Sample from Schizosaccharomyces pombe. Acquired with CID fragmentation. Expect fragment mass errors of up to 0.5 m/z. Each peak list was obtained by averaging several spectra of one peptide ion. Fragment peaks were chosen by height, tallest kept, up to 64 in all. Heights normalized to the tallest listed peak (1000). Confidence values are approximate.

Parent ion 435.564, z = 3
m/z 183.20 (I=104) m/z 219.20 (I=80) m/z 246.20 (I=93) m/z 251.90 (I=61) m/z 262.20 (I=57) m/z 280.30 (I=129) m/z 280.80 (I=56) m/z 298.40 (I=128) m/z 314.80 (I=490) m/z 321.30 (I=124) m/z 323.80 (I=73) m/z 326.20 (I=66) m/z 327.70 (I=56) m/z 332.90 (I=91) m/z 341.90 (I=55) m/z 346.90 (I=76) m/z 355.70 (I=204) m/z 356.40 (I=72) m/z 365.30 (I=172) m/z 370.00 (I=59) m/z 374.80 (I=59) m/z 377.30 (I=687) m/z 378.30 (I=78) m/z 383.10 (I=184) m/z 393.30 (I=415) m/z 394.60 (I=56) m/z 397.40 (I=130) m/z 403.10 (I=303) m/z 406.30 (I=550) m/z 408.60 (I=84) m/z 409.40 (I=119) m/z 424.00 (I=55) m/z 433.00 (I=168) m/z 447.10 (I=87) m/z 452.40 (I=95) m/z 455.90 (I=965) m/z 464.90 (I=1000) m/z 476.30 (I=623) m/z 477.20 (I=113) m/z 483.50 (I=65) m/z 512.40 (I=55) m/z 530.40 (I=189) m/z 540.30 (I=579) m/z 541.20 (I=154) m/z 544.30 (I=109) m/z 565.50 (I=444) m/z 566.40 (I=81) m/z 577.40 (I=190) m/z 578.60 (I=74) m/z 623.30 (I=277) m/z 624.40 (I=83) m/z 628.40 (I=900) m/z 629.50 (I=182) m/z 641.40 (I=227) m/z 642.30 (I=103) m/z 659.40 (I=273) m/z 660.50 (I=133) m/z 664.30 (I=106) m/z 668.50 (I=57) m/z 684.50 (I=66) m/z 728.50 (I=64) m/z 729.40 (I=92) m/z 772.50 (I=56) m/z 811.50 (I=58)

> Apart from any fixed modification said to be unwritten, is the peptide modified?
The answer is no.

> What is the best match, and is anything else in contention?
1. HAALFTSTVMAR (almost certain, 99%)

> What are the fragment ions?
  246.20 y2
  377.30 y3
  476.30 y4
  577.40 y5
  664.30 y6
  332.90 y6 2+
  280.30 b3
  393.30 b4
  540.30 b5
  641.40 b6
  321.30 b6 2+
  728.50 b7
  464.90 b9 2+
  530.40 b10 2+
  323.80 y6-H2O 2+
  262.20 b3-H2O
  811.50 b8-H2O
  406.30 b8-H2O 2+
  455.90 b9-H2O 2+
  512.40 a5
  378.30 y3 isotope
  477.20 y4 isotope
  541.20 b5 isotope
  578.60 y5 isotope
  642.30 b6 isotope

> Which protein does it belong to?
Thiamine thiazole synthase (thi2, P40998), residues 155 to 166.